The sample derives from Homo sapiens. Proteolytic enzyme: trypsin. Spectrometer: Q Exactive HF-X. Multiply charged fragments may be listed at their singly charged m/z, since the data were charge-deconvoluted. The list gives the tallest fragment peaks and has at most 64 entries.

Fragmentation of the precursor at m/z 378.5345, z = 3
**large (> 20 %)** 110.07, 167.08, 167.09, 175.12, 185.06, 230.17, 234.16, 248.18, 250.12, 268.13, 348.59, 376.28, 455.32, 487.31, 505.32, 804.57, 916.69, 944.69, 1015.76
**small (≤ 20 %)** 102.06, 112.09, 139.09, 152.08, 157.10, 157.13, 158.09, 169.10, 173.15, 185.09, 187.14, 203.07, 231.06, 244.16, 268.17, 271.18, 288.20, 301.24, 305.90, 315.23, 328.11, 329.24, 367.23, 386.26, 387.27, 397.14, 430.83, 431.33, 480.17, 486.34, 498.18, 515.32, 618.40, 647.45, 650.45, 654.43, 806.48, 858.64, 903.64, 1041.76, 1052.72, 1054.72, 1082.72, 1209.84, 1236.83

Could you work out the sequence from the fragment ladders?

Charge 3+ and m/z 378.5345 put the neutral mass of the precursor at 1132.582 Da.

From a start of water plus a proton (19.018), the y ions read from the C-terminal end:
y1 376.28: +357.26 = K(+229.16)
y2 505.32: +129.04 = E
y3 618.40: +113.08 = L/I
y5 806.48: +188.08 = a gap that could be G + M, or S + T
From the end of the y ladder to the whole peptide (MH+): 327.11 = unidentified residues

b ions, from the N-terminus, starting at a proton (1.007):
b2 231.06: +230.05 = a mass that would fit D + D
b3 328.11: +97.05 = P

What the steps support is <gap 230.05>P<gap 188.08>LEK[+229.1629]; they leave the rest open. L is written for L/I.

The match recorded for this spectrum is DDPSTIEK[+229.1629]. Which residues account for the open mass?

- DD: calculated 230.054, observed 230.05
- ST: calculated 188.080, observed 188.08
Peptide mass: 1132.581 Da (calculated).

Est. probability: 99%
Fragment ions: 102.06 immonium E | 203.07 a2 | 230.17 whole tag | 231.06 b2 | 244.16 y2-H2O 2+ | 328.11 b3 | 376.28 y1 | 397.14 b4-H2O | 487.31 y2-H2O | 498.18 b5-H2O | 505.32 y2 | 618.40 y3 | 806.48 y5